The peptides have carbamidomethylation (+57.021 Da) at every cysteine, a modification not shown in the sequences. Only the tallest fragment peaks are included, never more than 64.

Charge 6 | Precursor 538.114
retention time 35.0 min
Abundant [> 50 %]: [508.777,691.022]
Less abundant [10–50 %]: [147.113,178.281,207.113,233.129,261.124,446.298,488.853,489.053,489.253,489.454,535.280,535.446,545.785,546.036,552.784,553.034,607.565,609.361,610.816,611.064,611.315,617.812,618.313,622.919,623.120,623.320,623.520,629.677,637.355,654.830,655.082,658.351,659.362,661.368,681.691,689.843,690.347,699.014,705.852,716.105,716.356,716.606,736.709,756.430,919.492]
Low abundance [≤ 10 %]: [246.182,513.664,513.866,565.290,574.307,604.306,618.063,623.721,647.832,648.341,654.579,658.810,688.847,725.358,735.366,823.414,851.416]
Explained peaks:
| m/z | ion |
|---|---|
| 147.113 | y1 +K |
| 246.182 | y2 +V |
| 446.298 | y4 +TV |
| 609.361 | y5 +Y |
| 756.430 | y6 +F |
| 919.492 | y7 +Y |
| 508.777 | y8^2 +P |
| 661.368 | b5 |
| 691.022 | b17^3 |
| 736.709 | b18^3 +H |
| 823.414 | b20^3 +PY |
| 535.280 | precursor-NH3^6 |
| 535.446 | precursor-NH3^6 13C |
Rank 1: LLRYDHQSRLTAREAMEHPYFYTVVK
Confidence: 90%
Next best: n/a
Mods: none | Neutral mass: 3222.640 Da

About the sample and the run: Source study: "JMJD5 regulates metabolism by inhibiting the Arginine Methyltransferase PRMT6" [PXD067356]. The study's record names Homo sapiens and Mus musculus. Recorded for this sample: genotype: JMJD5 catalytically dead mutant. Cleavage enzyme: trypsin. The mass spectrometer used was Orbitrap Fusion Lumos, with HCD as the fragmentation method.